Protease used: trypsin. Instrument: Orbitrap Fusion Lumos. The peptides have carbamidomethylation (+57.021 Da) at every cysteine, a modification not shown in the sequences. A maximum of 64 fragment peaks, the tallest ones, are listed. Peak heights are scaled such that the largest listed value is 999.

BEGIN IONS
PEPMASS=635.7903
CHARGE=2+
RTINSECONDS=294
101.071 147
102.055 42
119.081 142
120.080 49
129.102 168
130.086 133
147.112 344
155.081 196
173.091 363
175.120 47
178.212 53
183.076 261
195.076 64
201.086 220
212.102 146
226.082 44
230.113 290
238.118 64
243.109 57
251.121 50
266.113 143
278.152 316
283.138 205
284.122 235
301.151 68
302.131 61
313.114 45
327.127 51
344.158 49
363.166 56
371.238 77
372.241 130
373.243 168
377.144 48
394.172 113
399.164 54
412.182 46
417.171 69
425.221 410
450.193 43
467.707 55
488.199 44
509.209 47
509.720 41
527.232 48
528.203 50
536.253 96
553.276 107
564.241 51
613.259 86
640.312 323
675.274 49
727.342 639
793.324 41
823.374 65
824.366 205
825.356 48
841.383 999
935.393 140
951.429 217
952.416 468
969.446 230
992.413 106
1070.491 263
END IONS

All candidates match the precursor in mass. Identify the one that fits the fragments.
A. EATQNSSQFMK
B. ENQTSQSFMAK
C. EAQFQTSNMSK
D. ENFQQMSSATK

Option A, EATQNSSQFMK.

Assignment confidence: secure, 99%
Fragment annotation:
| m/z | ion |
|---|---|
| 147.112 | y1 |
| 278.152 | y2 |
| 425.221 | y3 |
| 553.276 | y4 |
| 640.312 | y5 |
| 727.342 | y6 |
| 841.383 | y7 |
| 969.446 | y8 |
| 1070.491 | y9 |
| 201.086 | b2 |
| 302.131 | b3 |
| 129.102 | y1-H2O |
| 130.086 | y1-NH3 |
| 536.253 | y4-NH3 |
| 823.374 | y7-H2O |
| 824.366 | y7-NH3 |
| 951.429 | y8-H2O |
| 952.416 | y8-NH3 |
| 527.232 | y9-NH3++ |
| 183.076 | b2-H2O |
| 284.122 | b3-H2O |
| 412.182 | b4-H2O |
| 613.259 | b6-H2O |
| 102.055 | a1 |
| 173.091 | a2 |
| 212.102 | internal TQ-H2O |
| 230.113 | internal TQ |
| 243.109 | internal QN |
| 283.138 | internal ATQ-H2O |
| 301.151 | internal ATQ |
| 344.158 | internal TQN |
| 363.166 | internal SQF |
| 417.171 | internal QNSS |
| 450.193 | internal SSQF |
| 101.071 | imm(Q) |
| 120.080 | imm(F) |